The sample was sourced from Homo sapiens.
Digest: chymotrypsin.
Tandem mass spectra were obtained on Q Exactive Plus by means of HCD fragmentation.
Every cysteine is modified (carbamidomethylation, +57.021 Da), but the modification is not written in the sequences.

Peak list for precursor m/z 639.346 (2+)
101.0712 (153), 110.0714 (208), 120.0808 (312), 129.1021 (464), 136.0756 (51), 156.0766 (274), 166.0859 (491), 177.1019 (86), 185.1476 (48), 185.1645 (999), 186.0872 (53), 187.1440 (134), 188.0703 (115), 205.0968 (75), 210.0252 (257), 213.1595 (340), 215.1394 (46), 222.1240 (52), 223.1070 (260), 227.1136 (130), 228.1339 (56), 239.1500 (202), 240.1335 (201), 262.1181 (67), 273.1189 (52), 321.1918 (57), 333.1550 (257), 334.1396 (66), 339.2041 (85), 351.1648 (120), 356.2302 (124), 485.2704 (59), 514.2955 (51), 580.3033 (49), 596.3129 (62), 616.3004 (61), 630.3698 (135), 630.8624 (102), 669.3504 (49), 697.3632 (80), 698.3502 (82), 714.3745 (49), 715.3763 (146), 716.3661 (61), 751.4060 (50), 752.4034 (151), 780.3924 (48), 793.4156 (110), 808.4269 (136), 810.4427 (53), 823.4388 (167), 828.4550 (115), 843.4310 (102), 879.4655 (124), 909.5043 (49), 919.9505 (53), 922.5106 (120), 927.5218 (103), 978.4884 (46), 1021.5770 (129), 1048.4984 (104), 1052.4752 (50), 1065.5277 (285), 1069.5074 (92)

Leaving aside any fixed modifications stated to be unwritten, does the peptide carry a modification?
No modifications to list.

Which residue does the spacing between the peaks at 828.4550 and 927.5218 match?
Difference 99.0668, in line with valine (V) (residue mass 99.0684).

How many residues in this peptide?
12 residues.

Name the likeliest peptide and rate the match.
VISNAKNTVQGF [99%]

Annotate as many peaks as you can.
185.1645 [a2], 166.0859 [y1], 213.1595 [b2], 120.0808 [imm(F)], 1065.5277 [y10], 223.1070 [y2], 333.1550 [y3-18], 101.0712 [imm(Q)], 351.1648 [y3], 828.4550 [b8], 793.4156 [y7], 1048.4984 [y10-17], 927.5218 [b9], 205.0968 [y2-18], 334.1396 [y3-17], 485.2704 [b5], 810.4427 [b8-18], 273.1189 [int. SNA], 909.5043 [b9-18], 978.4884 [y9]

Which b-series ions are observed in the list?
b2, b5, b8 and b9.

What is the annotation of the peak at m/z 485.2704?
Assignment for m/z 485.2704: b5, i.e. the first 5 residues (VISNA), charge 1+.